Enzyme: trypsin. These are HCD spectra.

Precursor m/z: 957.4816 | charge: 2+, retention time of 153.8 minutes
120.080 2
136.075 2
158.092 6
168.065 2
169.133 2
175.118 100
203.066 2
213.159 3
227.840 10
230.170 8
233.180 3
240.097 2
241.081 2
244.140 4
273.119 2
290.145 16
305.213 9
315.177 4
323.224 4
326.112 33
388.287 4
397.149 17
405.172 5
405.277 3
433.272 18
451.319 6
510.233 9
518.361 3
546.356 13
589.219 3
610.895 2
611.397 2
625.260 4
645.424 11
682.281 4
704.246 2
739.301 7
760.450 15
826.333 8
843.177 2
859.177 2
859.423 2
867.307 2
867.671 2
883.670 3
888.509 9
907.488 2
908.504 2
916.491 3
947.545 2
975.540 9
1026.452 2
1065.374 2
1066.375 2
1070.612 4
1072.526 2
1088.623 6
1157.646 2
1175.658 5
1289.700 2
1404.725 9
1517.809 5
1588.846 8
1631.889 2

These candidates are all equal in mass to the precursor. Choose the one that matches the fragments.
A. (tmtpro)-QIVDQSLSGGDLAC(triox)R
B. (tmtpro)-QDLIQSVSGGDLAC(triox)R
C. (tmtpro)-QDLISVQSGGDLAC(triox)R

It is A, (tmtpro)-QIVDQSLSGGDLAC(triox)R. Ion types: b and y; matched: 21 for A, 15 for B and 15 for C.

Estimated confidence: strong, 90%
Peak labels:
mz,ion
158.092,y1-NH3
175.118,y1
213.159,IV internal
305.213,intact tag
326.112,y2
397.149,y3
405.277,a1
433.272,b1
510.233,y4
518.361,a2
546.356,b2
625.260,y5
645.424,b3
682.281,y6
739.301,y7
760.450,b4
826.333,y8
888.509,b5
947.545,a6
975.540,b6
1026.452,y10
1070.612,b7-H2O
1088.623,b7
1157.646,b8-H2O
1175.658,b8
1289.700,b10
1404.725,b11
1517.809,b12
1588.846,b13